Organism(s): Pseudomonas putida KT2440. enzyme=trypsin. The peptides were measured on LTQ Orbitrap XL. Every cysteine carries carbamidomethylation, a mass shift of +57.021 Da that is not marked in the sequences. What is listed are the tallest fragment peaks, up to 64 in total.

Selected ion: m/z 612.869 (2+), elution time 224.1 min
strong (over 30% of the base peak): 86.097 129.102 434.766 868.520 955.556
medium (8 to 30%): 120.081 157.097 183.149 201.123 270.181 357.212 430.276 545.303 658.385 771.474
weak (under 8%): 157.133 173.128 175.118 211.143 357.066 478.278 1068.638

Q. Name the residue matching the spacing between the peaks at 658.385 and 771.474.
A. Here the gap is 113.089, a match for leucine or isoleucine (L/I) with its residue mass of 113.084.

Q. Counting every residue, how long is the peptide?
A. Length: 12 residues.

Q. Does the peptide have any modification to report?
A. None.

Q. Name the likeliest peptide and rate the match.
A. GVLSPLLDAIAR
Conf.: 99%

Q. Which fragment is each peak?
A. imm(L/I) at 86.097 | y8 at 868.520 | y8++ at 434.766 | a2 at 129.102 | y9 at 955.556 | b2 at 157.097 | b3 at 270.181 | y6 at 658.385 | internal LS at 201.123 | y5 at 545.303 | b4 at 357.212 | y4 at 430.276 | internal PL-CO at 183.149 | y7 at 771.474 | y1 at 175.118 | internal LS-CO at 173.128 | internal PL at 211.143 | y9++ at 478.278 | y10 at 1068.638

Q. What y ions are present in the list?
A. y1, y4, y5, y6, y7, y8, y9 and y10.

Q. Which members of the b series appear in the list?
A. b2, b3 and b4.

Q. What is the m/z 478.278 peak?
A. At m/z 478.278 the ion is y9++, which denotes the last 9 residues (SPLLDAIAR), charge 2+.